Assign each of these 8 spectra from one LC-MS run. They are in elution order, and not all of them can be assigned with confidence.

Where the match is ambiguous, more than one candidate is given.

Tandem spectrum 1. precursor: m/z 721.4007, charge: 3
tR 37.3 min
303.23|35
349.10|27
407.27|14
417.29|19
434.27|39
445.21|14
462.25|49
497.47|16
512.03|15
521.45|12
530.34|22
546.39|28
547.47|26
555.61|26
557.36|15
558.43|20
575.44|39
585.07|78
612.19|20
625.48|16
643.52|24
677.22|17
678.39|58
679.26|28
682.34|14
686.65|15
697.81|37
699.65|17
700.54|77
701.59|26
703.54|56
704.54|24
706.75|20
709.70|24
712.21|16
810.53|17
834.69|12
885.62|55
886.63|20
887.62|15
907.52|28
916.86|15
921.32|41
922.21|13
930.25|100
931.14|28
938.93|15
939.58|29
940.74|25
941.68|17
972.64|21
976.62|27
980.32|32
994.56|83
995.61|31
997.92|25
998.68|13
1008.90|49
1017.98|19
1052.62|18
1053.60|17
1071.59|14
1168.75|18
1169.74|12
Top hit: APIGRPSPMSPWGKPTLGK(cam)K - 55%; APIGRPSPMSPWGK(cam)PTLGKK - 15%
Ions assigned for the first candidate: 700.54 -> y6, 885.62 -> y8, 1071.59 -> y9, 1168.75 -> y10, 585.07 -> y10²⁺, 834.69 -> y15²⁺, 997.92 -> y18²⁺, 697.81 -> y19³⁺, 907.52 -> b9, 994.56 -> b10, 546.39 -> b11²⁺, 1008.90 -> b19²⁺, 810.53 -> y7-H2O, 701.59 -> y6 iso1, 886.63 -> y8 iso1, 995.61 -> b10 iso1, 1169.74 -> y10 iso1

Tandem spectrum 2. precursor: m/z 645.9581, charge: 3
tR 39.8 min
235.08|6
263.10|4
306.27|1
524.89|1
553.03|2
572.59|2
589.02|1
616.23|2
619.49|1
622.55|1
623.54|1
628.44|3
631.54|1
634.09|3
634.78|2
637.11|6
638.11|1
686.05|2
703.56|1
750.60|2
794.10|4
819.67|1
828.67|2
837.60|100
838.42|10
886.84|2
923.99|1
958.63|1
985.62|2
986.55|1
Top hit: YVSSEQVSEEEIN(deam)HER - 70%; YVSSEQ(deam)VSEEEINHER - 10%
Ions assigned for the first candidate: 686.05 -> y11²⁺, 750.60 -> y12²⁺, 794.10 -> y13²⁺, 837.60 -> y14²⁺, 263.10 -> b2, 634.09 -> b11²⁺, 235.08 -> a2

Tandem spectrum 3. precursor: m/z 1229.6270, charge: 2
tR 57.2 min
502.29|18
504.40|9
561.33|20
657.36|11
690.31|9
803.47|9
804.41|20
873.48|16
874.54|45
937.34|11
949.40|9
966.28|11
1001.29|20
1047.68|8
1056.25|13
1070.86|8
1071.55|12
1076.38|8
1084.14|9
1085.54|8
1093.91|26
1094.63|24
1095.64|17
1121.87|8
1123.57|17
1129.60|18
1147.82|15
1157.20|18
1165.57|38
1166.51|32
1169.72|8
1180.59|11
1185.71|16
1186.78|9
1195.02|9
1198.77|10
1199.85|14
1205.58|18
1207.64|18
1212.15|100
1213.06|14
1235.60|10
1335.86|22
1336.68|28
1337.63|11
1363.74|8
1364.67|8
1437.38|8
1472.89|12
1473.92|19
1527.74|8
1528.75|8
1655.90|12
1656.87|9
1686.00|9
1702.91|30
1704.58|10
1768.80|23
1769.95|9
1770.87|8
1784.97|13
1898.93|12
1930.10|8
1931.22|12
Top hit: VTAGEAGGITQ(deam)HIGAYQIENDGKK - 55%; VTAGEAGGITQHIGAYQ(deam)IENDGKK - 35%
From protein: Translation initiation factor IF-2 (infB, A6QGG8)
Ions assigned for the first candidate: 561.33 -> y5, 690.31 -> y6, 803.47 -> y7, 1094.63 -> y9, 1165.57 -> y10, 1335.86 -> y12, 1472.89 -> y13, 1702.91 -> y15, 1930.10 -> y18, 1001.29 -> y19²⁺, 1129.60 -> y22²⁺, 1123.57 -> b12, 1527.74 -> b16, 1655.90 -> b17, 1768.80 -> b18, 1205.58 -> y11-NH3, 1336.68 -> a15, 1095.64 -> y9 iso1, 1166.51 -> y10 iso1, 1528.75 -> b16 iso1, 1656.87 -> b17 iso1, 1769.95 -> b18 iso1

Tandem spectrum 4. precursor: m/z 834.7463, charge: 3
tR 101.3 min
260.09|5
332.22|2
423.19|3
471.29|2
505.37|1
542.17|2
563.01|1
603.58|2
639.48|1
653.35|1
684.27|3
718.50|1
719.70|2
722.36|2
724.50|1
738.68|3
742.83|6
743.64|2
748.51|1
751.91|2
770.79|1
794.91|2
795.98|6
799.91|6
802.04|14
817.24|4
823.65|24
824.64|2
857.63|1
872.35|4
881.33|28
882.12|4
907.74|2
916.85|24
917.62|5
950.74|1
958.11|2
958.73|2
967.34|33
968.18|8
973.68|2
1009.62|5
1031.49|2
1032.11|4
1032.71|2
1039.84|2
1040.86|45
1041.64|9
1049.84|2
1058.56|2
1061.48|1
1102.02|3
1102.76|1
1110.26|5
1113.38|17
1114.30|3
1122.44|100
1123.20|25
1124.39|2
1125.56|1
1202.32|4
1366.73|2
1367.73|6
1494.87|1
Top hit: VC(cam)YFTAN(deam)GITHIDYKDTELLK - 98%
Formula: C113H172N26O36S
Theoretical neutral mass: 2501.2148 Da
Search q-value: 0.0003
From protein: Small ribosomal subunit protein bS18 (rpsR, A6QE49)
Ions assigned: 603.58 -> y5, 1009.62 -> y8, 823.65 -> y14²⁺, 881.33 -> y15²⁺, 916.85 -> y16²⁺, 967.34 -> y17²⁺, 1040.86 -> y18²⁺, 1202.32 -> y20²⁺, 802.04 -> y20³⁺, 423.19 -> b3, 958.11 -> y17-H2O²⁺, 1031.49 -> y18-H2O²⁺, 1122.44 -> y19²⁺ or b19²⁺

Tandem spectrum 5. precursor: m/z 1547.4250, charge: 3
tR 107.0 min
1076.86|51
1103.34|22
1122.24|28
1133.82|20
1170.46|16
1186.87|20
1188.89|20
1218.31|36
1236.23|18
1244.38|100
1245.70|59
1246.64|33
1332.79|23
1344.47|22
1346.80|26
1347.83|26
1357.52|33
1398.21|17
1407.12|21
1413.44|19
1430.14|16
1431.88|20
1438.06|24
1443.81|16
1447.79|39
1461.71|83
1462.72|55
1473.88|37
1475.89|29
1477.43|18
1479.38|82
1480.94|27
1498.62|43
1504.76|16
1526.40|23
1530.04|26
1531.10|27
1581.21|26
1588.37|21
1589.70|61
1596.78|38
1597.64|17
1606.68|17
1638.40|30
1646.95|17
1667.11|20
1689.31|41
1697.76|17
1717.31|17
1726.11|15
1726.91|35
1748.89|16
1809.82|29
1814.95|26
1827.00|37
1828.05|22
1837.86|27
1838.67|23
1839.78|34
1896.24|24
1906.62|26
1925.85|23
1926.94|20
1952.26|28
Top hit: AKELKEEHGYFEPQQFENPAN(deam)PEVHELTTGPELLQQFEGK as its M+1 isotope - 80%; AKELKEEHGYFEPQQFEN(deam)PANPEVHELTTGPELLQQFEGK as its M+1 isotope - 5%
From protein: Cysteine synthase (cysK, P63870)
Ions assigned for the first candidate: 1245.70 -> y11, 1346.80 -> y12, 1447.79 -> y13, 1827.00 -> y16, 1925.85 -> y17, 1076.86 -> y19²⁺, 1218.31 -> y22²⁺, 1413.44 -> y25²⁺, 1477.43 -> y26²⁺, 1589.70 -> y28²⁺, 1837.86 -> y32²⁺, 1906.62 -> y33²⁺, 1438.06 -> y37³⁺, 1480.94 -> y38³⁺, 1332.79 -> b11, 1461.71 -> b12, 1814.95 -> b15, 1244.38 -> b21²⁺, 1407.12 -> b24²⁺, 1475.89 -> b25²⁺, 1596.78 -> b27²⁺, 1697.76 -> b29²⁺, 1839.78 -> b32²⁺, 1896.24 -> b33²⁺, 1498.62 -> b39³⁺, 1443.81 -> b12-H2O, 1398.21 -> b24-H2O²⁺, 1638.40 -> b28-H2O²⁺, 1103.34 -> b18²⁺ or y29³⁺, 1357.52 -> b23²⁺ or y35³⁺, 1809.82 -> y31²⁺ or y16-NH3, 1246.64 -> y11 iso1, 1347.83 -> y12 iso1, 1462.72 -> b12 iso1, 1828.05 -> y16 iso1, 1926.94 -> y17 iso1

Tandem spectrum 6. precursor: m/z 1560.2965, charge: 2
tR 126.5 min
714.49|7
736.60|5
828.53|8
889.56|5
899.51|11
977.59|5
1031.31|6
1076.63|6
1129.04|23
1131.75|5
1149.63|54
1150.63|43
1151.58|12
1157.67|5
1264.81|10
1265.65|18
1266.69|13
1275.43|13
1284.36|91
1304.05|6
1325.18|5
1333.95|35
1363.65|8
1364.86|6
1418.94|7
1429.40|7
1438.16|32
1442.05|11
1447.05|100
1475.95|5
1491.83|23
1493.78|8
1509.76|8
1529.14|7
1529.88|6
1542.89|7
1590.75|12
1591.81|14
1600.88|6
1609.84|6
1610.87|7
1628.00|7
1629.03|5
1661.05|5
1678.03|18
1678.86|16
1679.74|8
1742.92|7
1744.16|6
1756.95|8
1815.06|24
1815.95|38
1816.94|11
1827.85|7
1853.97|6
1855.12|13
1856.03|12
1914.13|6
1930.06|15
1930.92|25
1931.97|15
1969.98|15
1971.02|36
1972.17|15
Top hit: INPEVPVDLVIDHSVQ(deam)VDSYANPEALER - 80%; INPEVPVDLVIDHSVQVDSYANPEALER as its M+1 isotope - 10%
From protein: Aconitate hydratase A (acnA, P63433)
Ions assigned for the first candidate: 714.49 -> y6, 828.53 -> y7, 899.51 -> y8, 1149.63 -> y10, 1264.81 -> y11, 1363.65 -> y12, 1591.81 -> y14, 1678.86 -> y15, 1815.95 -> y16, 1930.92 -> y17, 1284.36 -> y23²⁺, 1333.95 -> y24²⁺, 1447.05 -> y26²⁺, 977.59 -> b9, 1076.63 -> b10, 1628.00 -> b15, 1756.95 -> b16, 1856.03 -> b17, 1971.02 -> b18, 1609.84 -> b15-H2O, 1610.87 -> b15-NH3, 1150.63 -> y10 iso1, 1629.03 -> b15 iso1, 1679.74 -> y15 iso1, 1816.94 -> y16 iso1, 1931.97 -> y17 iso1, 1972.17 -> b18 iso1

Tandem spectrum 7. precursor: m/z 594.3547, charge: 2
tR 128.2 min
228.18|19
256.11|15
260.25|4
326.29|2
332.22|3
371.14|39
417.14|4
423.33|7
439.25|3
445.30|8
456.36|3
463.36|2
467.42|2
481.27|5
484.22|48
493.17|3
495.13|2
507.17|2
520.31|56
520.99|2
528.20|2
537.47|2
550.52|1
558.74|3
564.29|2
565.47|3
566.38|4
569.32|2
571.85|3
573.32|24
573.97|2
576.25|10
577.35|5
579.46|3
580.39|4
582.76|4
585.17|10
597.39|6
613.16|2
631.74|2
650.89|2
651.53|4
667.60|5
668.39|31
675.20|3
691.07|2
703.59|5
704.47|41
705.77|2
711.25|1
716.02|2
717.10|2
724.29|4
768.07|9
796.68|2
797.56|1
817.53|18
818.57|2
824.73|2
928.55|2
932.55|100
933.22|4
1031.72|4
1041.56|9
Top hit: (cam)-VVDLLAPYIK - 90%
Formula: C57H94N12O15
Theoretical neutral mass: 1186.6962 Da
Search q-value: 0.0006
From protein: ATP synthase subunit beta (atpD, A6QIU7)
Ions assigned: 260.25 -> y2, 423.33 -> y3, 520.31 -> y4, 704.47 -> y6, 817.53 -> y7, 932.55 -> y8, 1031.72 -> y9, 256.11 -> b2, 371.14 -> b3, 484.22 -> b4, 597.39 -> b5, 668.39 -> b6, 928.55 -> b8, 1041.56 -> b9, 573.32 -> y5-H2O, 579.46 -> b5-H2O, 228.18 -> a2, 456.36 -> a4, 569.32 -> a5, 585.17 -> p-H2O²⁺, 818.57 -> y7 iso1

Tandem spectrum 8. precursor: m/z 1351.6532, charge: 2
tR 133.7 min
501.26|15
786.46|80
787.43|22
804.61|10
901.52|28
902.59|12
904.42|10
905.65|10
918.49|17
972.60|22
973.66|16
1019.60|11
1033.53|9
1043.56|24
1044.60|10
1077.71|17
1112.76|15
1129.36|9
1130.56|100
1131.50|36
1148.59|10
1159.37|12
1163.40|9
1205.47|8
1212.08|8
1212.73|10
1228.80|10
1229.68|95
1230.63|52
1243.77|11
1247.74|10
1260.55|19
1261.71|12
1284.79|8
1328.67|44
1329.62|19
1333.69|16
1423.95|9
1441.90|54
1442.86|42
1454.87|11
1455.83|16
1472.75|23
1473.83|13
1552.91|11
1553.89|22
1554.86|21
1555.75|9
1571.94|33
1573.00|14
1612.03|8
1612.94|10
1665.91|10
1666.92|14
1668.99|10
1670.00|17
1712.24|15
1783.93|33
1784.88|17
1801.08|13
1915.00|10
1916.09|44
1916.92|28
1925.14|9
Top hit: NMITGAAQMDGGILVVSAADGPMPQTR as its M+1 isotope - 45%
Ions assigned: 501.26 -> y4, 786.46 -> y7, 901.52 -> y8, 972.60 -> y9, 1043.56 -> y10, 1130.56 -> y11, 1229.68 -> y12, 1328.67 -> y13, 1441.90 -> y14, 1612.03 -> y16, 1668.99 -> y17, 1783.93 -> y18, 1915.00 -> y19, 1228.80 -> y25²⁺, 787.43 -> b8, 918.49 -> b9, 1033.53 -> b10, 1260.55 -> b13, 1472.75 -> b15, 1571.94 -> b16, 1801.08 -> b19, 1916.09 -> b20, 1454.87 -> b15-H2O, 1455.83 -> b15-NH3, 1553.89 -> b16-H2O, 902.59 -> y8 iso1, 973.66 -> y9 iso1, 1044.60 -> y10 iso1, 1131.50 -> y11 iso1, 1230.63 -> y12 iso1, 1261.71 -> b13 iso1, 1329.62 -> y13 iso1, 1442.86 -> y14 iso1, 1473.83 -> b15 iso1, 1573.00 -> b16 iso1, 1612.94 -> y16 iso1, 1784.88 -> y18 iso1, 1916.92 -> b20 iso1

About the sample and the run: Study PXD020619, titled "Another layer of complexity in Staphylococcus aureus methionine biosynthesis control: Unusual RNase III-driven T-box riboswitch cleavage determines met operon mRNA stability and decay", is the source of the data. The sample analysed here came from Staphylococcus aureus subsp. aureus str. Newman. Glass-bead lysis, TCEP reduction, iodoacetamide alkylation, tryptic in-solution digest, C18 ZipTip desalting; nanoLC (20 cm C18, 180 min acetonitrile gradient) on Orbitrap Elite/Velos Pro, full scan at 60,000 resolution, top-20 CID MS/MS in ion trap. Experimental condition: strain: Newman; material: cells; medium: chemically defined medium without methionine; treatment: methionine addition after methionine deprivation; dose: 10 mM methionine; time: 240 min after methionine addition; method: Orbitrap Elite, label-free. Proteins were proteolysed with trypsin. The data were collected using CID fragmentation. MS2 resolution: low (0.5 m/z tolerance).